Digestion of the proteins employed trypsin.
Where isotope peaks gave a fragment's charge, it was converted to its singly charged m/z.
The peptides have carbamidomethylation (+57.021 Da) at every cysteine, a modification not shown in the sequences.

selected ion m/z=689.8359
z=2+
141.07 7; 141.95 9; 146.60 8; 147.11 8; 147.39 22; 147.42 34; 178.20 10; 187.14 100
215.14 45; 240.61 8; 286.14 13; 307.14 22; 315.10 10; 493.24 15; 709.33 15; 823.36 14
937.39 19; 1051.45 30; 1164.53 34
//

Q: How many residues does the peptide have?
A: Residue count: 12.

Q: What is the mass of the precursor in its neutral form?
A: Using (m/z − 1.00728) × 2, the mass is 1377.657 Da.

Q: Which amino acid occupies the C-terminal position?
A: The residue is lysine (K).

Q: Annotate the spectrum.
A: 147.11 [y1]; 307.14 [y2]; 493.24 [y4]; 823.36 [y7]; 1051.45 [y9]; 1164.53 [y10]; 215.14 [b2]; 187.14 [a2]

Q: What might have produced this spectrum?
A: TLLNNNSESVCK [high]

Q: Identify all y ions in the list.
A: y1, y2, y4, y7, y9 and y10.

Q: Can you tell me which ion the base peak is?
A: That's a2 at m/z 187.14, in other words the first 2 residues (TL), charge 1+, minus CO.

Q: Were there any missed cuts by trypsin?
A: No missed sites.